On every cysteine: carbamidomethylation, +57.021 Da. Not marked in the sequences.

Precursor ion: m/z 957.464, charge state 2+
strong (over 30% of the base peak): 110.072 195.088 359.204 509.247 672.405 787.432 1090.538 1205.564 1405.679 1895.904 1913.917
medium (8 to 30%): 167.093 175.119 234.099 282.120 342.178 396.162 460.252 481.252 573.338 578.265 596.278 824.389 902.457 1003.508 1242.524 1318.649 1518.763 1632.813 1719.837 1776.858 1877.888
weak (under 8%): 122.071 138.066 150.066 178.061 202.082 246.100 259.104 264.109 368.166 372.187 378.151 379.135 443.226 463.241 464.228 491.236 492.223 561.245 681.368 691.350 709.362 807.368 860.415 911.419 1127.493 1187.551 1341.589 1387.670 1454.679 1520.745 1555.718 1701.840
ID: HGSNLSLDSTDDVLTPSR [secure]
Calculated mass: 1912.9126 Da; Cleavages seen: 16 of 17; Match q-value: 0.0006
Marked peaks: y1 175.119, y3 359.204, y4 460.252, y5 573.338, y6 672.405, y7 787.432, y8 902.457, y9 1003.508, y10 1090.538, y11 1205.564, y12 1318.649, y13 1405.679, y14 1518.763, y15 1632.813, y16 1719.837, y16++ 860.415, y17 1776.858, b2 195.088, b3 282.120, b4 396.162, b5 509.247, b6 596.278, b7 709.362, b8 824.389, b9 911.419, b11 1127.493, b12 1242.524, b13 1341.589, b14 1454.679, b15 1555.718, y3-NH3 342.178, y4-NH3 443.226, y11-H2O 1187.551, y13-H2O 1387.670, y16-H2O 1701.840, b3-H2O 264.109, b4-H2O 378.151, b4-NH3 379.135, b5-H2O 491.236, b5-NH3 492.223, b6-H2O 578.265, b7-H2O 691.350, b8-NH3 807.368, a2 167.093, a4 368.166, a5 481.252, a7 681.368, p 1913.917, int. SN 202.082, int. GSN 259.104, int. GSNL 372.187, immonium H 110.072

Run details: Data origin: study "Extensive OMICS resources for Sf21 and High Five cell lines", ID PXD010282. The study covers Spodoptera frugiperda and Trichoplusia ni. The sample: strain: Sf21; material: cells; extract: tryptic peptides, high pH reversed-phase prefractionated; method: MaxQuant Andromeda peak list, HCD FTMS. Digestion protease: trypsin. Processing: isotope clusters collapsed and converted to charge 1; other peaks left as measured.